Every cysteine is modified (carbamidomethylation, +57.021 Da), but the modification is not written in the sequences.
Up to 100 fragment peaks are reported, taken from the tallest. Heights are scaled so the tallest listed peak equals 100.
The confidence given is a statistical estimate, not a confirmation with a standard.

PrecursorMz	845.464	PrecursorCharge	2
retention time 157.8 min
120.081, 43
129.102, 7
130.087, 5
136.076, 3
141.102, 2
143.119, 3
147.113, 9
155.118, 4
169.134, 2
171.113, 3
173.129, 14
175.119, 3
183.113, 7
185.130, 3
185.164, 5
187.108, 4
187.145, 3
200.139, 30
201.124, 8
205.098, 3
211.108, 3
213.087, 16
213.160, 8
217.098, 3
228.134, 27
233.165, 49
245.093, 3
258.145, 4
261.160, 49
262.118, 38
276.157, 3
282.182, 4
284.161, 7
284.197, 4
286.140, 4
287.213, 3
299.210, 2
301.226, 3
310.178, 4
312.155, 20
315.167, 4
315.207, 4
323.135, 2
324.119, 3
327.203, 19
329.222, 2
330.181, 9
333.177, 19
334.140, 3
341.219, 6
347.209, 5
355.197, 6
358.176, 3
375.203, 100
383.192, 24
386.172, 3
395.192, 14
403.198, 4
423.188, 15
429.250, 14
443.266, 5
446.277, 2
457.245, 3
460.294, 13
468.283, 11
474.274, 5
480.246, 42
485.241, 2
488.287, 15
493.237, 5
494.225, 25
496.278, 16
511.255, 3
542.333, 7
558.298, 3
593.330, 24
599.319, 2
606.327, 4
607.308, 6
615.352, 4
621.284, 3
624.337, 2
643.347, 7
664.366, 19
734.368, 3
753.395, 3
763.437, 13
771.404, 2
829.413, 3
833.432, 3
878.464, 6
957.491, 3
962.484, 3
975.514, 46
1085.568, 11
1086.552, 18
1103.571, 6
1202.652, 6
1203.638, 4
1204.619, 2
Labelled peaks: imm. F (120.081); y1-H2O+ (129.102); y1-NH3+ (130.087); internal VA-CO (143.119); y1+ (147.113); internal VA (171.113); internal AL (185.130); internal LV-CO (185.164); internal NL-CO (200.139); internal FG (205.098); internal PD (213.087); internal LV (213.160); internal NL (228.134); a2+ (233.165); y2-H2O+ (258.145); b2+ (261.160); internal FN (262.118); y2+ (276.157); internal VAL (284.197); internal DVA (286.140); internal PDV (312.155); y3-H2O+ (315.167); internal NLV (327.203); y3+ (333.177); internal FGE (334.140); internal LVQ (341.219); a3+ (347.209); b3-NH3+ (358.176); b3+ (375.203); internal PDVA (383.192); a4+ (460.294); internal FNLV (474.274); y4+ (480.246); b4+ (488.287); internal PDVAL (496.278); y5+ (593.330); internal PDVALF (643.347); y6+ (664.366); y7+ (763.437); y8+ (878.464); y9+ (975.514); y10-H2O+ (1085.568); y10-NH3+ (1086.552); y10+ (1103.571); y11+ (1202.652)
Putative peptide: LFNLVQPDVALFGEK, probability 99%
Modified residues: none; Elemental formula: C80H124N18O22; Backbone bonds with an ion: 13 of 14; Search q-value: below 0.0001; Organism: Proteus mirabilis; Measured neutral mass: 1688.913 Da
Further peaks fit a co-eluting peptide: SLADTLEEVLNSSADK (2+), giving b2+ (201.124); y6+ (621.284); y7+ (734.368); y8+ (833.432); y9+ (962.484)

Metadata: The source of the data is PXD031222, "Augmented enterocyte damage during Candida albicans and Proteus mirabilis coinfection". Organisms in this study: Candida albicans and Proteus mirabilis HI4320. Conditions of this sample: strain: HI4320; medium: KBM cell culture medium; treatment: none (unconditioned medium); time: 5 h. The proteins underwent trypsin digestion. For these measurements the instrument was Q Exactive HF.